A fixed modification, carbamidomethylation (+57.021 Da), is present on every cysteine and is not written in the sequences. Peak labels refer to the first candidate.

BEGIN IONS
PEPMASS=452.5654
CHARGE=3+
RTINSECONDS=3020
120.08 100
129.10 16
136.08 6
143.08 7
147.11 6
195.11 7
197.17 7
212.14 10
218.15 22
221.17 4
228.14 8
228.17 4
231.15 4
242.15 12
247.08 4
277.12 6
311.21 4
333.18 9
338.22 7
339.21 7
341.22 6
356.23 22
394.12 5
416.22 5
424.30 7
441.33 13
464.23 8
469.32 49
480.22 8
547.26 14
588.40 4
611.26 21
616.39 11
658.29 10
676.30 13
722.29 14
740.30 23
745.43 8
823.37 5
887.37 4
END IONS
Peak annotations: 147.11 -> y1, 218.15 -> y2, 333.18 -> y3, 480.22 -> y4, 611.26 -> y5, 740.30 -> y6, 887.37 -> y7, 228.17 -> b2, 356.23 -> b3, 469.32 -> b4, 616.39 -> b5, 745.43 -> b6, 129.10 -> y1-H2O, 416.22 -> y4-CH4SO, 547.26 -> y5-CH4SO, 676.30 -> y6-CH4SO, 722.29 -> y6-H2O, 823.37 -> y7-CH4SO, 338.22 -> b3-H2O, 339.21 -> b3-NH3, 441.33 -> a4, 588.40 -> a5, 228.14 -> internal VQ, 242.15 -> internal QI, 277.12 -> internal FE, 341.22 -> internal VQI, 394.12 -> internal MM(+15.99)D, 120.08 -> imm F
Interpretation: KVQIFEMM(+15.99)DAK (0.60) or KVQIFEM(+15.99)MDAK (0.40)
Too few site-determining ions to place the modification firmly.
Organism: Homo sapiens

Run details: This one is from Homo sapiens. Proteolytic enzyme: trypsin. Method used for fragmentation: HCD.